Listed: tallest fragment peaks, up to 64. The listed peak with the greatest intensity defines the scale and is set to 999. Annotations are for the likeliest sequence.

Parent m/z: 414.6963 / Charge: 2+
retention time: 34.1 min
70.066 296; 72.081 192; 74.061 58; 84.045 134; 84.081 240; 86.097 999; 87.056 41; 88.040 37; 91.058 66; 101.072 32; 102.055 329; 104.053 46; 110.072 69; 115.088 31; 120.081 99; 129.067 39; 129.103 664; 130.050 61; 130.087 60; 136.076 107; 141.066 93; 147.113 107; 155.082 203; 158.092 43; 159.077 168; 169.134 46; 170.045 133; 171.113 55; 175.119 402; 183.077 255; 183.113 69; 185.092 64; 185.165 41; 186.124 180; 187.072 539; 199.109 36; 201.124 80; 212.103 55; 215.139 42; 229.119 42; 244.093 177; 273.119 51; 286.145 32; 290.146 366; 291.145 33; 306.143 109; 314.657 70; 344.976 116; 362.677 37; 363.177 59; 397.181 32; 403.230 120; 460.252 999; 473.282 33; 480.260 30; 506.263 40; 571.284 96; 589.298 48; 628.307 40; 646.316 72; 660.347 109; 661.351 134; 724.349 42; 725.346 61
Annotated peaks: y1+ +R = 175.119, y2+ +D = 290.146, y3+ +L = 403.230, y4+ +G = 460.252, y5+ +E = 589.298, y6+ +G = 646.316, b2+ +(pyro)-QA = 183.077, y1-NH3+ = 158.092, y2-NH3+ = 273.119, y5-H2O+ = 571.284, y5-H2O++ = 286.145, y6-H2O+ = 628.307, y6-H2O++ = 314.657, a1+ = 84.045, a2+ = 155.082, a3+ = 212.103, int(AG) = 129.067, int(GE-CO) = 159.077, int(GL) = 171.113, int(GE) = 187.072, int(LD-CO) = 201.124, int(LD) = 229.119, int(GEG) = 244.093, L/I immonium = 86.097, D immonium = 88.040, Q immonium = 101.072, E immonium = 102.055
Potential peptides:
- (pyro)-QAGEGLDR | secure
Mods: cyclisation to pyroglutamate on the N-terminus | Calculated monoisotopic mass: 827.3773 Da | Mass error: +0.8 ppm | From protein: Exo-1,4-beta glucosidase (PBR_0352, D8DY03) | Position in protein: 488-495 | Observed mass: 827.378 Da | Order not fixed by the main ion series: Q1-A2

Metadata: The sample is from Segatella baroniae B14. Experimental condition: strain: B14; material: cells; medium: M2-B. Cleavage enzyme: trypsin. Mass spectrometer: Q Exactive HF. Fragmentation method: HCD.